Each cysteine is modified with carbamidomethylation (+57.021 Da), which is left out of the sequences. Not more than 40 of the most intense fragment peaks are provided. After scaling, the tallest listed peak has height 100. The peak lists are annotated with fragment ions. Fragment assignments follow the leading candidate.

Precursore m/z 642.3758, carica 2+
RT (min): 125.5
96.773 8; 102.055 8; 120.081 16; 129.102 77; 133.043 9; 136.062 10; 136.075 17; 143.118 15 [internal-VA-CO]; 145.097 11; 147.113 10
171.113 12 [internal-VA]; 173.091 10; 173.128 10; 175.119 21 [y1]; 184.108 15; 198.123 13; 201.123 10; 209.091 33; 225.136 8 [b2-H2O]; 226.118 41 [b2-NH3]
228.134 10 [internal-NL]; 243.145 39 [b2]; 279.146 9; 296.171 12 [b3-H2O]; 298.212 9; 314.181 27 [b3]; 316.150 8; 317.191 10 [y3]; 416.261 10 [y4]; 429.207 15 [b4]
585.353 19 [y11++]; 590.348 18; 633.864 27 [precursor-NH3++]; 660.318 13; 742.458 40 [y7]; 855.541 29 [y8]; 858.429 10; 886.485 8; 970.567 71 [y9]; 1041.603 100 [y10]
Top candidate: NKADLVNLVAAR
Match confidence: near certain
Modified residues: none | Monoisotopic mass: 1282.7357 Da | Mass error: +1.0 ppm | Intensity explained: 60% | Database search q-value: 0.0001 | Measured neutral mass: 1282.737 Da | Stretches of unproven order: V6-L8

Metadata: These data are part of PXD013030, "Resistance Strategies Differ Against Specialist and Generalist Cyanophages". The protein sample was treated with trypsin for digestion. The spectra come from Q Exactive, and fragmentation was by HCD.